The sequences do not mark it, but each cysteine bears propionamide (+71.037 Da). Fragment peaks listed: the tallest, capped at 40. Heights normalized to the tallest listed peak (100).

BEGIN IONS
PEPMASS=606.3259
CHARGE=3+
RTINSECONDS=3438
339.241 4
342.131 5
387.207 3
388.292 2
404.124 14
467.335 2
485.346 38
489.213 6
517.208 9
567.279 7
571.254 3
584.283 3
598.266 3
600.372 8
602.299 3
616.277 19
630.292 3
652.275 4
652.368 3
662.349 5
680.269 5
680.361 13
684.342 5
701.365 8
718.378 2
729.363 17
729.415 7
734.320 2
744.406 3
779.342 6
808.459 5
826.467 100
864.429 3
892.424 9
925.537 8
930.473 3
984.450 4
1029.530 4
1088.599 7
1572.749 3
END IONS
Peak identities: 388.29 (y3), 485.35 (y4), 600.37 (y5), 729.42 (y6), 826.47 (y7), 925.54 (y8), 1088.60 (y9), 387.21 (b3), 616.28 (b6), 729.36 (b7), 892.42 (b8), 467.34 (y4-H2O), 808.46 (y7-H2O), 598.27 (b6-H2O), 701.37 (a7), 864.43 (a8), 339.24 (internal PKL), 342.13 (internal PED), 404.12 (internal CGGD), 567.28 (internal PEDPK), 680.36 (internal PEDPKL)
Leading candidate: VLCGGDIYVPEDPKLK (0.99)
Modifications: only the fixed ones
Formula: C82H133N19O25S
Monoisotopic mass: 1815.9441 Da
Precursor mass error: +6.5 ppm
Explained intensity: 79%
Backbone bonds with an ion: 9 of 15
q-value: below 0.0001
Protein match: 4-trimethylaminobutyraldehyde dehydrogenase (ALDH9A1, P49189)
Position in protein: 353-368
Protein's organism: Homo sapiens
Precursor neutral mass: 1815.956 Da
Order not fixed by the main ion series: V1-C3, G4-D6, K14-K16

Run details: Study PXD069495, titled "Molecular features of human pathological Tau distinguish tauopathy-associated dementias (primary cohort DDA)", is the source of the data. The sample was prepared from Homo sapiens. Sample details: material: cerebral cortex; clinical group: Alzheimer disease; extract: sarkosyl-insoluble fraction. Digestion protease: trypsin. Instrument for these spectra: timsTOF Pro.